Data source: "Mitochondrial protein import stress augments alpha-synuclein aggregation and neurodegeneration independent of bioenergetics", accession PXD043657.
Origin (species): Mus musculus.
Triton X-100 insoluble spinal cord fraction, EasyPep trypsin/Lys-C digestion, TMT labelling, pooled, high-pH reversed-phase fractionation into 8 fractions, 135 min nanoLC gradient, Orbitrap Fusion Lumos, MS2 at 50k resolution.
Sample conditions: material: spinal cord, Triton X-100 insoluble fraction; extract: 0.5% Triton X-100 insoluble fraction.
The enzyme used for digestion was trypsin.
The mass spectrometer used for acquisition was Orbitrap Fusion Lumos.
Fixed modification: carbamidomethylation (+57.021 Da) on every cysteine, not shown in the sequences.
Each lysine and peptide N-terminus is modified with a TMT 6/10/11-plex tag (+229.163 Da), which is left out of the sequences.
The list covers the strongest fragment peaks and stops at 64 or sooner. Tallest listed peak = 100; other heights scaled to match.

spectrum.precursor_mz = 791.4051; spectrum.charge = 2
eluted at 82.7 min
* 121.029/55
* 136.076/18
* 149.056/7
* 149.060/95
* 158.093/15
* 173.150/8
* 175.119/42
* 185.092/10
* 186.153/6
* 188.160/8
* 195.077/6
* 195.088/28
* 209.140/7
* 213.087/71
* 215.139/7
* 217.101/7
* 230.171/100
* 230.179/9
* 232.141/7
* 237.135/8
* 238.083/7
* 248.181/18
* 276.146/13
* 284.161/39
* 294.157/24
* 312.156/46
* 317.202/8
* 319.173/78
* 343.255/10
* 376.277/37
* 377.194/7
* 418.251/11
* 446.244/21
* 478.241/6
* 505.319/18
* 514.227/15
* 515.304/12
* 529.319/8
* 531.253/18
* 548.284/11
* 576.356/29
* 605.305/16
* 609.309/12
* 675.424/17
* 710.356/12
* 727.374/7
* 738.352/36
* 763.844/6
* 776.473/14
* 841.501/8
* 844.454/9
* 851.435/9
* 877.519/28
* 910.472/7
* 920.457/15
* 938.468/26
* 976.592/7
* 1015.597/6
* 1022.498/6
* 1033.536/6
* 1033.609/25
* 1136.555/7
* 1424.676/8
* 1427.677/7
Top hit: SEYELSIPDSGR
Confidence: 99%
Mods: only the fixed ones; Molecular formula: C65[13C]4H109N16[15N]O25; Explained intensity: 38%; Bonds covered: 10 of 11; From protein: Serine/threonine-protein kinase N2 (Pkn2, Q8BWW9); Protein positions: 621-632; Taxon: Mus musculus; Precursor neutral mass: 1580.796 Da
Assigned peaks: 230.17 (cleaved tag) | 319.17 (y3) | 175.12 (y1) | 738.35 (b4) | 938.47 (b6) | 446.24 (b2) | 136.08 (immonium Y) | 531.25 (y5) | 514.23 (y5-NH3) | 158.09 (y1-NH3) | 920.46 (b6-H2O) | 609.31 (b3) | 710.36 (a4) | 418.25 (a2) | 851.44 (b5) | 844.45 (y8) | 317.20 (b1) | 910.47 (a6) | 232.14 (y2) | 1136.56 (y10) | 1033.54 (b7-H2O) | 478.24 (y9-H2O^2)